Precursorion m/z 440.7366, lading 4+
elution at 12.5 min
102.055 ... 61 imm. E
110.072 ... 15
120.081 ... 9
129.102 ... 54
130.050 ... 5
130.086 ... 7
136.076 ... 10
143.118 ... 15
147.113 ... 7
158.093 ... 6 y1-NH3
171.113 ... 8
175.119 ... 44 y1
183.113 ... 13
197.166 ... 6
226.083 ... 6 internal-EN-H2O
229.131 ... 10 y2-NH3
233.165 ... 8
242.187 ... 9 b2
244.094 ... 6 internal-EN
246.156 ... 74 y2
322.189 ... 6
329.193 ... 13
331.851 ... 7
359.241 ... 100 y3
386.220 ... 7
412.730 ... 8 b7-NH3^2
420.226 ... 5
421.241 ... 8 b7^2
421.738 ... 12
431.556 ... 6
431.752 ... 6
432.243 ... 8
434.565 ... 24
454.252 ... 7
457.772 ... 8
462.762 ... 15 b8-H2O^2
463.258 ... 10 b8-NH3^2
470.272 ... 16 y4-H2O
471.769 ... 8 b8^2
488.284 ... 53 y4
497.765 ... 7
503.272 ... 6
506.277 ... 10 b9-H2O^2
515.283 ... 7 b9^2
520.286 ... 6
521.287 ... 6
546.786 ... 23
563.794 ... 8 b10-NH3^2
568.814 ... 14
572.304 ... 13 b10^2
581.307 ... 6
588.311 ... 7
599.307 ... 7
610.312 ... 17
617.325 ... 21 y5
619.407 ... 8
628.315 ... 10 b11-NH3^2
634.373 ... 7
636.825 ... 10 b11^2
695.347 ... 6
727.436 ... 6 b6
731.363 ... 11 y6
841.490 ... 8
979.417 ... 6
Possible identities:
* KIKIDENTSNEEIAR [very high]
PTMs: none; Calculated monoisotopic mass: 1758.9112 Da; Bonds covered: 10 of 14; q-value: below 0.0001; Protein's organism: Methanococcus maripaludis; Neutral mass: 1758.917 Da

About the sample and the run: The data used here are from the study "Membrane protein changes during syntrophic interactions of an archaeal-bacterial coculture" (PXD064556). Species listed for the study: Nitratidesulfovibrio vulgaris str. Hildenborough and Methanococcus maripaludis S2. Recorded for this sample: treatment: monoculture; material: whole cells; medium: CCMA medium, anaerobic, 37 °C; time: stationary phase. Digestion protease: trypsin. Measured on Orbitrap Exploris 480 (HCD).